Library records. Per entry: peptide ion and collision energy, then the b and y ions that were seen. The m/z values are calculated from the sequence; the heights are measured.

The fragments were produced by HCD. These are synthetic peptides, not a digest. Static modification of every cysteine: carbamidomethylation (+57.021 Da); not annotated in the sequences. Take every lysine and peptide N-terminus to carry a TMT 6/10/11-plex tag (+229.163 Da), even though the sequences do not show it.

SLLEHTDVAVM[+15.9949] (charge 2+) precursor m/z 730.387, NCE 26
166.05 9 y1
265.12 10 y2
336.16 5 y3
405.24 2 b5(2+)
435.23 2 y4
455.76 4 b6(2+)
513.28 29 b7(2+)
543.37 2 b3
562.81 45 b8(2+)
598.33 100 b9(2+)
647.86 42 b10(2+)
651.30 1 y6
672.41 5 b4
788.36 1 y7
809.47 6 b5
910.52 3 b6
1025.55 8 b7
1124.61 10 b8
1195.65 12 b9
1294.72 3 b10

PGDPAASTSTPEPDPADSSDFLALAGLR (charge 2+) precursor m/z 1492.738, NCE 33
175.12 4 y1
345.22 2 y3
384.24 2 b2
416.26 2 y4
499.27 100 b3
529.35 2 y5
600.38 3 y6
667.36 6 b5
713.47 1 y7
738.40 6 b6
825.43 5 b7
860.54 16 y8
926.48 3 b8
1013.51 4 b9
1114.56 11 b10
1149.63 17 y11
1340.65 6 b12
1432.74 35 y14
1552.73 15 b14
1644.82 3 y16
1870.92 2 y18

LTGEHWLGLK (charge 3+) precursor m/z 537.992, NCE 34
343.25 3 b1
376.28 26 y1
384.22 91 b5(2+)
444.30 2 b2
477.26 35 b6(2+)
489.36 12 y2
491.81 2 y6(2+)
501.32 4 b3
533.80 11 b7(2+)
546.38 100 y3
562.31 7 b8(2+)
630.37 52 b4
659.47 49 y4
767.42 35 b5
845.54 8 y5

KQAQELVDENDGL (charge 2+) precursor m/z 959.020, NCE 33
132.10 1 y1
189.12 2 y2
304.15 2 y3
418.19 3 y4
547.24 1 y5
578.86 73 b6(2+)
587.43 9 b1
628.39 48 b7(2+)
662.26 2 y6
685.91 100 b8(2+)
715.49 6 b2
750.43 30 b9(2+)
761.33 1 y7
786.52 5 b3
807.45 19 b10(2+)
864.96 49 b11(2+)
893.47 12 b12(2+)
914.58 7 b4
1043.62 12 b5
1156.71 11 b6
1255.78 9 b7
1370.80 5 b8
1499.85 2 b9

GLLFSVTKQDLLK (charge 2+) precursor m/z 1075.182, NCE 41
287.19 51 b1
376.28 94 y1
400.28 100 b2
489.36 29 y2
513.36 96 b3
602.44 78 y3
660.43 54 b4
717.47 31 y4
747.46 70 b5
774.46 80 b10(2+)
831.01 10 b11(2+)
845.53 23 y5
846.53 39 b6
947.58 27 b7
1202.79 21 y6
1303.83 25 y7
1304.83 15 b8
1402.90 11 y8
1432.89 17 b9
1489.94 22 y9
1547.92 68 b10
1637.00 14 y10

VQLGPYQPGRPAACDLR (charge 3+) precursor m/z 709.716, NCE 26
175.12 3 y1
288.20 65 y2
329.24 4 b1
457.30 2 b2
570.38 2 b3
627.40 3 b4
663.38 5 b10(2+)
779.38 3 y14(2+)
802.39 4 y7
835.93 2 y15(2+)
887.52 1 b6
899.95 5 y16(2+)
920.47 100 b15(2+)
977.01 3 b16(2+)
1015.58 3 b7

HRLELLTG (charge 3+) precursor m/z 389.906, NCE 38
177.09 12 y2
262.17 8 b2(2+)
318.71 3 b3(2+)
367.23 2 b1
383.23 100 b4(2+)
439.77 24 b5(2+)
496.32 6 b6(2+)
532.30 1 y5
765.46 8 b4
878.54 5 b5

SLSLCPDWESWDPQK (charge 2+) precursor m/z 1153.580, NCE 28
317.20 7 b1
376.28 14 y1
430.29 9 b2
504.33 3 y2
517.32 14 b3
601.39 100 y3
630.40 13 b4
716.41 8 y4
790.43 24 b5
902.49 3 y5
989.53 7 y6
1002.51 18 b7
1118.57 3 y7
1188.59 3 b8
1304.65 8 y8
1317.63 6 b9
1404.67 3 b10
1516.73 9 y10
1590.75 1 b11
1676.76 3 y11
1705.77 17 b12

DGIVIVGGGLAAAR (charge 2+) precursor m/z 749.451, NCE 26
175.12 55 y1
345.20 66 b1
402.22 12 b2
515.30 100 b3
614.37 68 b4
672.38 74 y8
727.46 80 b5
771.45 72 y9
826.52 41 b6
884.53 46 y10
983.60 56 y11
997.59 17 b9
1153.71 39 y13
1323.78 15 b13

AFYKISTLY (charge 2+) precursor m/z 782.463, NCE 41
182.08 5 y1
295.17 5 y2
301.21 100 b1
448.28 100 b2
484.80 99 b4(2+)
541.34 46 b5(2+)
584.86 88 b6(2+)
611.34 80 b3
635.38 48 b7(2+)
691.93 9 b8(2+)
953.59 17 y6
968.60 16 b4
1081.68 5 b5
1116.65 11 y7
1168.71 3 b6
1263.72 10 y8

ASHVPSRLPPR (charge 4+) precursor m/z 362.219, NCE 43
175.12 41 y1
263.15 5 b3(2+)
272.17 13 y2
301.21 73 b1
319.71 3 y5(2+)
322.19 1 b7(3+)
363.22 7 y6(2+)
369.22 35 y3
388.24 100 b2
411.75 27 y7(2+)
461.29 3 y8(2+)
482.31 16 y4
525.30 20 b3